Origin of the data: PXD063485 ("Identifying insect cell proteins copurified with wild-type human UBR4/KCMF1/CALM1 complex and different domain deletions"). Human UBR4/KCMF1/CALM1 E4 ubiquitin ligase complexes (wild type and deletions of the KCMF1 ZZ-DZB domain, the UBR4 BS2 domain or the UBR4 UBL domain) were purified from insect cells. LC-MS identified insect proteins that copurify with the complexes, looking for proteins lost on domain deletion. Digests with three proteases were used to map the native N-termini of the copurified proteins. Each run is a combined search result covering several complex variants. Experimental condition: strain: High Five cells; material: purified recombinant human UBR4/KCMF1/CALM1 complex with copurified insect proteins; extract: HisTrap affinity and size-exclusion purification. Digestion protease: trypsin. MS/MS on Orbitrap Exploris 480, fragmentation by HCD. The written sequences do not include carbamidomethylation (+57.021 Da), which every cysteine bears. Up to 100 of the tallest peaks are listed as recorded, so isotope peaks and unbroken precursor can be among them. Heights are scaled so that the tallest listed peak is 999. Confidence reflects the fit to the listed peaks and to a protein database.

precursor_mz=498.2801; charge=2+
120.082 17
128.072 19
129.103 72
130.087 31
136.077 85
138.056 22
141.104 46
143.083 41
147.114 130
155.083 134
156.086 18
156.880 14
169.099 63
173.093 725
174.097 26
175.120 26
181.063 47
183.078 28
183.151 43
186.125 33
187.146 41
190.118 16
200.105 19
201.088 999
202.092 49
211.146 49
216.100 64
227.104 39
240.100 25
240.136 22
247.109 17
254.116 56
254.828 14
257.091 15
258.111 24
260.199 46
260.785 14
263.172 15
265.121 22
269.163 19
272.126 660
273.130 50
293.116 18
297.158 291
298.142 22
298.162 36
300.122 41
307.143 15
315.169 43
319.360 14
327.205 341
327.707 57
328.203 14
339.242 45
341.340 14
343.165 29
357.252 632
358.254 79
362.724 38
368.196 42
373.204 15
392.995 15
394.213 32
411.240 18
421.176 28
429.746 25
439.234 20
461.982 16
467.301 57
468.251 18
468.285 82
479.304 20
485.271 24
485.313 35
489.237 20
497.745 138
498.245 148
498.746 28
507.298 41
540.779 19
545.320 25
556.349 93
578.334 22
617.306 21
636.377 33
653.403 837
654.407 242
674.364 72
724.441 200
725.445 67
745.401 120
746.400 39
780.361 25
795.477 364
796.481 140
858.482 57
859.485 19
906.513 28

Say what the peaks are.
147.114: y1 +K, 260.199: y2 +L, 357.252: y3 +P, 485.313: y4 +Q, 556.349: y5 +A, 653.403: y6 +P, 327.205: y6^2+, 724.441: y7 +A, 362.724: y7^2+, 795.477: y8 +A, 201.088: b2 +AE, 272.126: b3 +A, 343.165: b4 +A, 129.103: y1-18, 130.087: y1-17, 339.242: y3-18, 467.301: y4-18, 468.285: y4-17, 636.377: y6-17, 906.513: y9-18, 183.078: b2-18, 254.116: b3-18, 173.093: a2, 315.169: a4, 141.104: int AP-28, 143.083: int AA, 169.099: int AP, 183.151: int PL-28, 200.105: int AQ, 211.146: int PL, 240.136: int AAP, 297.158: int PAQ, 368.196: int APAQ, 394.213: int PAQP, 507.298: int PAQPL, 174.097: a2 M+1, 202.092: b2 M+1, 273.130: b3 M+1, 298.162: int PAQ M+1, 327.707: y6^2+ M+1, 358.254: y3 M+1, 654.407: y6 M+1, 725.445: y7 M+1, 796.481: y8 M+1

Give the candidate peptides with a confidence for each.
AEAAPAQPLK
Confidence: secure